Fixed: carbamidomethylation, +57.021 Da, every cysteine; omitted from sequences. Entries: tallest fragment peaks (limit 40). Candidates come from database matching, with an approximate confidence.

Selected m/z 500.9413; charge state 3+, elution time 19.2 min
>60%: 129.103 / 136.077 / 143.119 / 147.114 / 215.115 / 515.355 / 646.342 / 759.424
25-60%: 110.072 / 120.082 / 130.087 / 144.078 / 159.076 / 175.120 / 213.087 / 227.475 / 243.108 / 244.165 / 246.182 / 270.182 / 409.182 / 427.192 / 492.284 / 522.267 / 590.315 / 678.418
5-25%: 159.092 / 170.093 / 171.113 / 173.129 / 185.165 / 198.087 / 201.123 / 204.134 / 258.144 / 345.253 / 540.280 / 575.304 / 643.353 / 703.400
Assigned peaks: immonium H at 110.07 | y1-H2O at 129.10 | y1-NH3 at 130.09 | immonium Y at 136.08 | y1 at 147.11 | y3 2+ at 173.13 | y2 at 246.18 | internal GIV at 270.18 | y3 at 345.25 | b4-H2O at 409.18 | b4 at 427.19 | y5 at 515.36 | b5-H2O at 522.27 | b5 at 540.28 | y6 at 678.42
Interpretation: TTHSIPDAYGIVVK
Match probability: 0.99
Mods: none; Calculated mass: 1499.7984 Da; Mass error: +2.4 ppm; Bonds covered: 7 of 13; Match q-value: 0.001; Neutral mass: 1499.802 Da; Residues the ladder does not order: T1-S4, P6-A8, G10-I11

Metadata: Protein cleavage by trypsin. Peptides were fragmented with HCD and the spectra were recorded on Q Exactive HF.